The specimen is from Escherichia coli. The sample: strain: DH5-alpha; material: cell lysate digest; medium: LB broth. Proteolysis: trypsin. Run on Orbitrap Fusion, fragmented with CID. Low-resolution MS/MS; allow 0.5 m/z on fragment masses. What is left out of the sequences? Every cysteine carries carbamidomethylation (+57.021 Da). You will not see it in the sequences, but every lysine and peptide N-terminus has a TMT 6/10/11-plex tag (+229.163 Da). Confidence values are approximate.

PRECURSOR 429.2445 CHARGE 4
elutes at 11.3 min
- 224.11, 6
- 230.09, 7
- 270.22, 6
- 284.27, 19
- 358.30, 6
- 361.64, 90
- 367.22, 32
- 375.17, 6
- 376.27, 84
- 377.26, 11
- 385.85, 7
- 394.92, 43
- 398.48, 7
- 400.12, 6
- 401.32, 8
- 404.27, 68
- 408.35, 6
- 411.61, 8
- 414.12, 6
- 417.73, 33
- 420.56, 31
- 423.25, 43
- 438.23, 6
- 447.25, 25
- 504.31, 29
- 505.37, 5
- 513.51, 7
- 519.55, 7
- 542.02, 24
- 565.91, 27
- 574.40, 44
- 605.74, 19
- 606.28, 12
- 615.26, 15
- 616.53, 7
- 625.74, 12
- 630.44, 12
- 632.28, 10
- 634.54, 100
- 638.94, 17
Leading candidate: HAEFRPDQGAK
Estimated probability: 99%
Could also be: -
Elemental formula: C70[13C]8H122N20[15N]2O21
Calculated monoisotopic mass: 1712.9364 Da
Precursor mass error: +7.3 ppm
Bond coverage: 7 of 10
Protein: Oligopeptidase A (prlC, P27298)
Precursor neutral mass: 1712.949 Da
Order not shown by the fragments: F4-D7
What each peak is: 634.54 b9++, 361.64 b7+++, 376.27 y1, 404.27 b8+++, 574.40 y8++, 367.22 b1, 504.31 y3, 447.25 y2, 542.02 b7++, 284.27 b3++, 605.74 b8++, 638.94 y9++, 615.26 y4-NH3, 377.26 y1 isotope, 632.28 y4, 438.23 b2, 224.11 y2++, 505.37 y3 isotope